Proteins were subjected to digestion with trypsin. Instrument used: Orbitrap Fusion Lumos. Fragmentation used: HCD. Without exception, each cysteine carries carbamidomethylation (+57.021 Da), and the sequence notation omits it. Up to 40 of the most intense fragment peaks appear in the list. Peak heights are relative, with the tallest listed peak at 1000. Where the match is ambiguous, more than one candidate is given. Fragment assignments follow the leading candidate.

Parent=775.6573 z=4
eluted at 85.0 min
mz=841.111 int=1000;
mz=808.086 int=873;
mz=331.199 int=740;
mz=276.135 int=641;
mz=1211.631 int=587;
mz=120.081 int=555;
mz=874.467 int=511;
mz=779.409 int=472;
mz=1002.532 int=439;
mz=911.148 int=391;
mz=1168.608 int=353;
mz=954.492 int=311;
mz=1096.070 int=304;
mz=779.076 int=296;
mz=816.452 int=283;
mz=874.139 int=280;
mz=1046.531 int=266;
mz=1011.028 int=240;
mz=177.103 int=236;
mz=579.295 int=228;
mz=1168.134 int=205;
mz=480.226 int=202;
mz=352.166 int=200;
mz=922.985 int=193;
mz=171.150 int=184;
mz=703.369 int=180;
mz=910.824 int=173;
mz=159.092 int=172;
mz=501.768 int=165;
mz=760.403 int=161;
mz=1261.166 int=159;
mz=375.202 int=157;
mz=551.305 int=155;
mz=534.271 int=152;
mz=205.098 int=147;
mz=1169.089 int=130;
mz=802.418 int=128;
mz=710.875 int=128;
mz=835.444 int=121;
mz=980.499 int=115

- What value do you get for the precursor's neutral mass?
  3098.600 Da = 4 × (m/z − 1.00728).

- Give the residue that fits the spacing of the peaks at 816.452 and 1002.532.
  Difference 186.080, in line with tryptophan (W) (residue mass 186.079).

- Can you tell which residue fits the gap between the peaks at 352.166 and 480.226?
  Here the gap is 128.060, a match for glutamine (Q) with its residue mass of 128.059.

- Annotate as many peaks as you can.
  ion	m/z
Imm-F	120.081
Imm-W	159.092
a2	177.103
b2	205.098
internal FQ	276.135
y3	331.199
b3	352.166
internal FQV	375.202
b4	480.226
y8^2	501.768
y9^2	551.305
b5	579.295
y6	703.369
y21^3	779.076
y21^3+i	779.409
y22^3	808.086
y7	816.452
y23^3	841.111
y24^3	874.139
y24^3+i	874.467
y16^2	954.492
b10	980.499
y8	1002.532
y17^2	1011.028
y22^2	1211.631
y23^2	1261.166

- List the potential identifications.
  GFFQVVSGGTVLHLQQGDQVWIEKDPSK
Chance of being right: 99%